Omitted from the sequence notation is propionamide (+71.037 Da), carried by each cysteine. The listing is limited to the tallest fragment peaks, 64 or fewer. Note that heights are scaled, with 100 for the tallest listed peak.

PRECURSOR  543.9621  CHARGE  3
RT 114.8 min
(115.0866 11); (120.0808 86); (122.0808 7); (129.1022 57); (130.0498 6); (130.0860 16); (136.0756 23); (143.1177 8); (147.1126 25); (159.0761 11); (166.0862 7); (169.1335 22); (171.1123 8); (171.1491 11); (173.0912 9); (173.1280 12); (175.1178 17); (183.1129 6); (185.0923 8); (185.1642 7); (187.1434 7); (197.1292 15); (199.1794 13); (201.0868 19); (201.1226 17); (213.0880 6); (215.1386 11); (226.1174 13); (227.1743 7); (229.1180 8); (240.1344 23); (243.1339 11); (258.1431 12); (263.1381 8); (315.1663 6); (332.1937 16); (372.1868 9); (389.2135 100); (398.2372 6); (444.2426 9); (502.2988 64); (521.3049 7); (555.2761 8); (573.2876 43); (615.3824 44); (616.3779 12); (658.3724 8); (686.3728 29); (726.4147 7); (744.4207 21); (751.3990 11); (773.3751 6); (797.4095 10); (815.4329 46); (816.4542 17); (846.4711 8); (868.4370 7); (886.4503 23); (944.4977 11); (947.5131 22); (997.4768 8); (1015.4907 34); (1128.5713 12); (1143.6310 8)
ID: KSLDEIEAELLGGQK (prob. 99%)
Mods: none | Calculated monoisotopic mass: 1628.8621 Da | Explained intensity: 67% | Precursor neutral mass: 1628.864 Da | Residues whose order the peaks leave open: S2-D4, E7-A8, G13-Q14
Explained peaks:
(115.0866 11) (?); (120.0808 86) (?); (122.0808 7) (?); (129.1022 57) (y1-H2O); (130.0498 6) (?); (130.0860 16) (y1-NH3); (136.0756 23) (?); (143.1177 8) (int LG-CO); (147.1126 25) (y1); (159.0761 11) (?); (166.0862 7) (?); (169.1335 22) (?); (171.1123 8) (int LG); (171.1491 11) (?); (173.0912 9) (int EA-CO); (173.1280 12) (int SL-CO); (175.1178 17) (?); (183.1129 6) (int SL-H2O); (185.0923 8) (?); (185.1642 7) (?); (187.1434 7) (?); (197.1292 15) (?); (199.1794 13) (int LL-CO); (201.0868 19) (int EA); (201.1226 17) (int SL); (213.0880 6) (?); (215.1386 11) (int EI-CO); (226.1174 13) (?); (227.1743 7) (int LL); (229.1180 8) (int LD); (240.1344 23) (?); (243.1339 11) (int EI); (258.1431 12) (y2-NH3); (263.1381 8) (?); (315.1663 6) (y3-NH3); (332.1937 16) (y3); (372.1868 9) (y4-NH3); (389.2135 100) (y4); (398.2372 6) (?); (444.2426 9) (b4); (502.2988 64) (y5); (521.3049 7) (?); (555.2761 8) (b5-H2O); (573.2876 43) (b5); (615.3824 44) (y6); (616.3779 12) (?); (658.3724 8) (a6); (686.3728 29) (b6); (726.4147 7) (y7-H2O); (744.4207 21) (y7); (751.3990 11) (y14²⁺); (773.3751 6) (?); (797.4095 10) (b7-H2O); (815.4329 46) (precursor²⁺); (816.4542 17) (?); (846.4711 8) (?); (868.4370 7) (b8-H2O); (886.4503 23) (b8); (944.4977 11) (y9); (947.5131 22) (?); (997.4768 8) (b9-H2O); (1015.4907 34) (b9); (1128.5713 12) (b10); (1143.6310 8) (?)

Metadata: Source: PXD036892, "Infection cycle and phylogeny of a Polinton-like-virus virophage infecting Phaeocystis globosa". Sample conditions: method: Q Exactive HF. Enzyme used for proteolysis: trypsin. MS2 fragmentation method: HCD.